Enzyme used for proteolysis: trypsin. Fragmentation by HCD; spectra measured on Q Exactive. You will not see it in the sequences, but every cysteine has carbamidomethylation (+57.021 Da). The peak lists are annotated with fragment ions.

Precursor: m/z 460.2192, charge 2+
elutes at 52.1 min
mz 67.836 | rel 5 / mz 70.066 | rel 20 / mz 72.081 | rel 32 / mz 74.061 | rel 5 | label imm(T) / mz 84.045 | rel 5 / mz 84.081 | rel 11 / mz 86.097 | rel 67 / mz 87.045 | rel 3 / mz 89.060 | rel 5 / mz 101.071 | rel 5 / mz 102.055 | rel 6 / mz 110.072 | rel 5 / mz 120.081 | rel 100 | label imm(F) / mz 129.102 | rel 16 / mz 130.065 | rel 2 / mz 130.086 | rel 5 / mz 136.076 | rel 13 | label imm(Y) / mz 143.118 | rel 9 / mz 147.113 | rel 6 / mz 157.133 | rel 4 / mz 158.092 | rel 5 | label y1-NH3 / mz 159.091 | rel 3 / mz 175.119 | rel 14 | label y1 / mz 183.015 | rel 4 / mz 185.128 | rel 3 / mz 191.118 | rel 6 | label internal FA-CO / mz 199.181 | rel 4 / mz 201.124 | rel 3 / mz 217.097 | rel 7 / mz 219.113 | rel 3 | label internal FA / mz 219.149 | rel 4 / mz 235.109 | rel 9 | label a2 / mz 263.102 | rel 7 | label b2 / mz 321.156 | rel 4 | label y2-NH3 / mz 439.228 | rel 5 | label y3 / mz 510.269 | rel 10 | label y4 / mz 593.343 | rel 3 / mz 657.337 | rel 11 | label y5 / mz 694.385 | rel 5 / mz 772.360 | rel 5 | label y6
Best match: FDFATYR (prob. 0.99)
Formula: C44H58N10O12 | Calculated monoisotopic mass: 918.4236 Da | Matched intensity: 45% | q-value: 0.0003 | Neutral mass: 918.424 Da